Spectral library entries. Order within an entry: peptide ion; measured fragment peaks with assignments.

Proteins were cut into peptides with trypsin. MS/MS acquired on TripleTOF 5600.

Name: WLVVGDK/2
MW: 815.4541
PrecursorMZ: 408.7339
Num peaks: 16
142.06 25
159.09 38
170.06 66
213.17 25
216.12 25
255.15 38
262.15 25
272.18 41 a2
283.15 25
300.17 25 b2
319.17 41
400.22 62 precursor-NH3++
418.24 75 y4
419.23 15
517.29 53 y5
630.38 100 y6
Probability: 98%

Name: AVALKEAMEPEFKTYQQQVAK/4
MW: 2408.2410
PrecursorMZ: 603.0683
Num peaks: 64
129.10 22
143.11 36
147.11 7 y1
171.11 26 b2
199.11 11
218.15 8 y2
227.10 17 int(EP)
231.14 5
240.13 6
242.15 10 b3
257.12 7 int(QQ)
261.09 7
276.17 7 int(FK)
311.17 6
317.22 7 y3
368.15 8
374.17 7
387.20 7
442.27 12 int(ALKE)
460.23 8
472.25 7 b9++
489.59 19 y12+++
502.26 7 int(PEFK)
513.31 10
521.24 7
573.33 11 y5
589.25 10
612.37 6 b6
683.39 13
683.42 9 b7
685.36 10 y11++
685.67 7 y17+++
701.39 10 y6
702.35 9
734.43 6
741.38 9
745.38 6
747.07 13
747.40 26
764.43 6
773.36 10
773.39 15 b14++
773.42 6
774.41 6
789.41 7 y13-H2O++
798.42 6
814.46 17 b8
864.42 6
864.47 11 y7
899.45 6 y15++
943.49 25 b9
963.98 15 y16++
964.47 6
965.51 18 y8
965.53 15
1022.52 7 b10-H2O
1028.02 7 y17++
1093.60 10 y9
1240.68 9 y10
1466.77 100 y12
1466.78 7
1578.80 7 y13-NH3
2239.14 61 y19
2409.24 31 precursor
Probability: 99%

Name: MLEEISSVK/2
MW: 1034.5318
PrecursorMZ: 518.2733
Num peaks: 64
104.05 16 immonium M
129.10 6 y1-H2O
130.08 5 y1-NH3
147.11 7 y1
172.11 21
200.11 4
213.08 4
215.14 13 int(LE-CO)
217.14 68 a2
231.10 7 int(EE-CO)
241.08 7
243.14 14 int(LE)
245.13 29 b2
246.18 11 y2
259.09 12 int(EE)
312.16 3
315.21 3 y3-H2O
326.17 3
333.21 12 y3
333.23 4
336.16 3
354.17 7
363.16 3
372.17 5
372.22 3
374.16 5
382.17 3
385.20 3
420.25 28 y4
423.18 3
509.27 3 precursor-H2O++
510.22 4
528.23 5
533.33 14 y5
533.35 13
609.28 3
627.29 4
627.33 3
644.35 4 y6-H2O
662.37 25 y6
662.38 19
703.34 2 b6
740.38 2
751.91 1
755.40 5
773.41 10 y7-H2O
791.36 3
791.40 20
791.42 100 y7
791.47 5
819.37 2
841.47 1
843.45 1
868.49 4
871.43 2 b8-H2O
886.49 2 y8-H2O
889.42 1 b8
904.45 3
904.50 34 y8
904.51 4
914.47 2
1118.60 6
1575.90 1
1656.85 2
Probability: 99%

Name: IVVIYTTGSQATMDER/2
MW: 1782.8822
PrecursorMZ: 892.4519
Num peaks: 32
213.16 61
265.12 15 int(YT)
304.16 61 y2
312.23 78 b3
397.32 25 a4
419.19 46 y3
425.32 23 b4
430.28 15
489.31 23
588.39 38
651.26 31
722.30 17
772.44 17
850.37 50 y7
883.46 46 precursor-H2O++
937.42 15
994.43 100 y9
1095.49 77 y10
1096.45 23
1133.64 23 b11
1178.52 23 y11-H2O
1196.53 85 y11
1196.56 46
1216.66 25 b12-H2O
1234.70 25
1341.58 31 y12-H2O
1359.61 55
1360.63 33
1365.72 15 b13
1472.67 46 y13
1571.74 15 y14
1571.77 15
Probability: 99%